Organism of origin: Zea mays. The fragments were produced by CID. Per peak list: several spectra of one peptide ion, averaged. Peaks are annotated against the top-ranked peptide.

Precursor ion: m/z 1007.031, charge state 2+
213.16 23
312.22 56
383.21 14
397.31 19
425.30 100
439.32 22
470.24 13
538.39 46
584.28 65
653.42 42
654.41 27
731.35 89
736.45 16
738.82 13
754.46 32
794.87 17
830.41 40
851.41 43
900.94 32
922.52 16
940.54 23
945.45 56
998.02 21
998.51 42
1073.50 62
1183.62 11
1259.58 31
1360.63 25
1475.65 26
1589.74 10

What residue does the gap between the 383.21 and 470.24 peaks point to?
The two peaks differ by 87.03; this matches serine (S), residue mass 87.03.

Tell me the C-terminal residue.
Arginine [R].

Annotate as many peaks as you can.
y3 +HAR	383.21
y4 +S	470.24
y6 +GG	584.28
y7 +F	731.35
y8 +V	830.41
y9 +D	945.45
y10 +Q	1073.50
y11 +W	1259.58
y12 +T	1360.63
y13 +D	1475.65
y14^2 +I	794.87
y15^2 +L	851.41
y16^2 +V	900.94
b2 +VL	213.16
b3 +V	312.22
b4 +L	425.30
b5 +I	538.39
b6 +D	653.42
b7 +T	754.46
b8 +W	940.54
b10 +QD	1183.62
b7-H2O	736.45
b8-H2O	922.52
a4	397.31
p-H2O^2	998.02
p-NH3^2	998.51
int(LVLI)	439.32
b6 M+1	654.41

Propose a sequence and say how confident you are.
* VLVLIDTWQDVFGGSHAR, very high